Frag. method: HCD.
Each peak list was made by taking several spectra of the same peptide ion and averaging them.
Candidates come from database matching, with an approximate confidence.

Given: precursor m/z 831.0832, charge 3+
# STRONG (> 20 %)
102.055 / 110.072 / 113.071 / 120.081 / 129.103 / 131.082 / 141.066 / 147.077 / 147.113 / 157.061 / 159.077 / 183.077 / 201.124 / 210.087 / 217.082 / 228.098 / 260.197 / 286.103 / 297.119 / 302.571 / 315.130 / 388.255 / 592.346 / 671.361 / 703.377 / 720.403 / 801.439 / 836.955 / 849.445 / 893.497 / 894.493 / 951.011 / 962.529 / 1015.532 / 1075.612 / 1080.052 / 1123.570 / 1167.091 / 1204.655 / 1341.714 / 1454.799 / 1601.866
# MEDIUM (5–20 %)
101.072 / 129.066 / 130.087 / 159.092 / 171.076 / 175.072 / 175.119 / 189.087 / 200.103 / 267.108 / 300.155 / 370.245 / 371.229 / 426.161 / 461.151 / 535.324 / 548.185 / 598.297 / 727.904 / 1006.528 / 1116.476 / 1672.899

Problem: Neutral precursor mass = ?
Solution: (m/z − 1.00728) × 3 = 2490.228 Da.

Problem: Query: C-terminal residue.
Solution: K (lysine).

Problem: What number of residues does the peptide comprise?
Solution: It contains 22 residues.

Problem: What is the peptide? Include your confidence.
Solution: GTSSEEDIAFLHELLEQGFQLK (0.99)

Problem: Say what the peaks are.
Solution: y11+ 1341.714 | b2+ 159.077 | y10+ 1204.655 | a2+ 131.082 | y9+ 1075.612 | y8+ 962.529 | b3-H2O+ 228.098 | y11++ 671.361 | y7+ 849.445 | y16++ 951.011 | y17++ 1015.532 | y2+ 260.197 | y5+ 592.346 | y14++ 836.955 | F immonium 120.081 | H immonium 110.072 | b2-H2O+ 141.066 | y12+ 1454.799 | y1+ 147.113 | y20++ 1167.091 | y6+ 720.403 | y19++ 1123.570 | E immonium 102.055 | int(SE) 217.082 | y1-H2O+ 129.103 | y15++ 893.497 | y18++ 1080.052 | int(SS-H2O) 157.061 | y13++ 801.439 | y3+ 388.255 | b4-H2O+ 315.130 | y6-NH3+ 703.377 | int(SS-CO) 147.077 | y13+ 1601.866 | int(DIA) 300.155 | int(TS-H2O) 171.076 | y3-NH3+ 371.229 | Q immonium 101.072 | int(TS) 189.087 | y17-H2O++ 1006.528 | y14+ 1672.899 | int(SS) 175.072 | y3-H2O+ 370.245 | y1-NH3+ 130.087 | int(HE) 267.108 | int(SEED) 461.151 | y4+ 535.324 | y12++ 727.904

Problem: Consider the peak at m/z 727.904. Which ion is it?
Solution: The annotation at m/z 727.904 is y12++, which stands for the last 12 residues (LHELLEQGFQLK), charge 2+.

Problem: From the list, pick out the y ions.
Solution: y1, y2, y3, y4, y5, y6, y7, y8, y9, y10, y11, y12, y13, y14, y15, y16, y17, y18, y19 and y20.

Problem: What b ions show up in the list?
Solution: b2.